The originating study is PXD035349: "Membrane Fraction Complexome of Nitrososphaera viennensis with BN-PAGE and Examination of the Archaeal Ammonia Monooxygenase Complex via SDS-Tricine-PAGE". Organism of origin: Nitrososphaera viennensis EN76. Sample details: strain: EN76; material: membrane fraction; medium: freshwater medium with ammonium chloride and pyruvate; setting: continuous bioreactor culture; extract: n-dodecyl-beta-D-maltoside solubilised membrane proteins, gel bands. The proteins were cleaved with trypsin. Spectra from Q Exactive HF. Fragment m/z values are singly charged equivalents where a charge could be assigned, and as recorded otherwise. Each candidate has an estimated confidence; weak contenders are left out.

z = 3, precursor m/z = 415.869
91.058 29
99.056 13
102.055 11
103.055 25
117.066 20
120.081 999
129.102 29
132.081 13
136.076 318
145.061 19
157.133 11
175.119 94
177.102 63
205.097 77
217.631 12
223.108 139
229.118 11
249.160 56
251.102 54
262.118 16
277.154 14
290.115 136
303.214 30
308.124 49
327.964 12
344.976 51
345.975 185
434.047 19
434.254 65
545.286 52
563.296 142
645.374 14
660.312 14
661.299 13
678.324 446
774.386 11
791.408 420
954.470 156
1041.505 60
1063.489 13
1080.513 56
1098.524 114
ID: FGSYLDEMKR - confident
Chemical formula: C55H84N14O17S; Intensity explained: 89%; Bond coverage: 9 of 9; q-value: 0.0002; Protein: Uncharacterized protein (NVIE_017410, A0A060HKK3); Position in protein: 129-138; Precursor neutral mass: 1244.585 Da; Order taken from the database: none
Interpreted peaks:
- 102.055: immonium E
- 117.066: GS-CO internal
- 120.081: immonium F
- 136.076: immonium Y
- 145.061: GS internal
- 175.119: y1
- 177.102: a2
- 205.097: b2
- 217.631: y3^2+
- 223.108: SY-CO internal
- 229.118: LD internal
- 249.160: YL-CO internal
- 251.102: SY internal
- 277.154: YL internal
- 290.115: GSY-H2O internal
- 303.214: y2
- 308.124: GSY internal
- 434.254: y3
- 545.286: y4-H2O
- 563.296: y4
- 660.312: y5-H2O
- 661.299: y5-NH3
- 678.324: y5
- 774.386: y6-NH3
- 791.408: y6
- 954.470: y7
- 1041.505: y8
- 1080.513: y9-H2O
- 1098.524: y9